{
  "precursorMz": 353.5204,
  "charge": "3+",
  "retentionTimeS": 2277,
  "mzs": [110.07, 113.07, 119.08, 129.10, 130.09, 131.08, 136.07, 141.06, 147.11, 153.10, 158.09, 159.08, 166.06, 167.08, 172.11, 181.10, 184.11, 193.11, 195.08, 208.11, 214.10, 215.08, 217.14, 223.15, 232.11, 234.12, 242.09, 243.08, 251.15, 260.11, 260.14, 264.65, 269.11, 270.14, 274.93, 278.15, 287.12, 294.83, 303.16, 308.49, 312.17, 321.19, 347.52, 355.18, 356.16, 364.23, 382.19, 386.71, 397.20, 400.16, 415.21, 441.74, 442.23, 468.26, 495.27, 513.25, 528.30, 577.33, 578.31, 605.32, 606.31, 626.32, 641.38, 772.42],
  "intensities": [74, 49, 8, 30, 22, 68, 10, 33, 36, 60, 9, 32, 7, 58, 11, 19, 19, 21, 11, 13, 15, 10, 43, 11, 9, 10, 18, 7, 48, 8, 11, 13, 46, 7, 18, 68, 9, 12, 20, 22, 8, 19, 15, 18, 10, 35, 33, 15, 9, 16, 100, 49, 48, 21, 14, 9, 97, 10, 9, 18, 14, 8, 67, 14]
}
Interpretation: GTQMILHMK (0.99)
Modifications: none
Monoisotopic mass: 1057.5413 Da
Matched intensity: 62%
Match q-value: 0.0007
Precursor neutral mass: 1057.539 Da
Residues the ladder does not order: G1-T2
Peak labels: 110.07 imm H, 129.10 y1-H2O, 130.09 y1-NH3, 131.08 a2, 141.06 b2-H2O, 147.11 y1, 159.08 b2, 208.11 y3^2, 223.15 int LH-CO, 232.11 int QM-CO, 251.15 int LH, 260.11 int QM, 260.14 y2-H2O, 264.65 y4^2, 269.11 int HM, 278.15 y2, 321.19 y5^2, 347.52 parent-H2O^3, 364.23 int ILH, 382.19 int LHM, 386.71 y6^2, 397.20 y3-H2O, 400.16 b4-H2O, 415.21 y3, 442.23 y7-NH3^2, 495.27 int MILH, 513.25 b5-H2O, 528.30 y4, 626.32 b6-H2O, 641.38 y5, 772.42 y6

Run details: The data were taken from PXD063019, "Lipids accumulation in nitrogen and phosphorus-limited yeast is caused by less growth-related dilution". Species in the dataset: Yarrowia lipolytica and Rhodotorula toruloides. The sample: strain: IFO0880; material: cells; method: label-free data-dependent acquisition, Orbitrap Fusion Lumos. The peptides come from proteins digested with trypsin. The data were collected using HCD fragmentation.